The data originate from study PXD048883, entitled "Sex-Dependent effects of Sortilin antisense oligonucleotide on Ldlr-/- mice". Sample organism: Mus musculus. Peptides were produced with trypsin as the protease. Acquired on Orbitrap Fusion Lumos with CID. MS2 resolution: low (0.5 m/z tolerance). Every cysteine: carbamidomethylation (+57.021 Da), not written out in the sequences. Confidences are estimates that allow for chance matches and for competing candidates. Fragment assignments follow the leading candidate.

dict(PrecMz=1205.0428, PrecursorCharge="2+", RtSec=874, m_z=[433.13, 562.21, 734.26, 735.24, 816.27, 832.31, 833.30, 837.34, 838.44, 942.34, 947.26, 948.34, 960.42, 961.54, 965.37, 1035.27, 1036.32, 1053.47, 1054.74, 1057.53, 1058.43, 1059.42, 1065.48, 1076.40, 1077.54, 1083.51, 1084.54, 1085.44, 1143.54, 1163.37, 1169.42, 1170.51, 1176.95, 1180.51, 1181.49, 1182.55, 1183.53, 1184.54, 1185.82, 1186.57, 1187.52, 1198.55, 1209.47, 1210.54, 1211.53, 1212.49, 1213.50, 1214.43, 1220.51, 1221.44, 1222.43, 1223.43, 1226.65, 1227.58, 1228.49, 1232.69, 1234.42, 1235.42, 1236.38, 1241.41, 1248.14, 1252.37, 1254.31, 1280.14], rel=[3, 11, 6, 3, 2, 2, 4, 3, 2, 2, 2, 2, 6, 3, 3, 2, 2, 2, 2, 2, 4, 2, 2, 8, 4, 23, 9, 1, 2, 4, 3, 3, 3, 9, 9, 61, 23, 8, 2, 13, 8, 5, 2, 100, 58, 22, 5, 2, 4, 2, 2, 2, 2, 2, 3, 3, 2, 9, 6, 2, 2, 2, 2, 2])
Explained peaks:
* 433.13 = y4
* 562.21 = y5 +E
* 734.26 = y7 +GD
* 833.30 = y8 +V
* 1198.55 = y11 +DSY
* 1180.51 = y11-H2O
* 1181.49 = y11-NH3
* 1083.51 = y10 or b10
* 735.24 = y7+i
Top hit: (ac)-HQGVM(ox)VGMGQKDSYVGDEAQSK
Confidence in the match: weak, 45%
Competing matches: (ac)-HQGVMVGM(ox)GQKDSYVGDEAQSK [weak, 40%]
Neutral mass: 2408.071 Da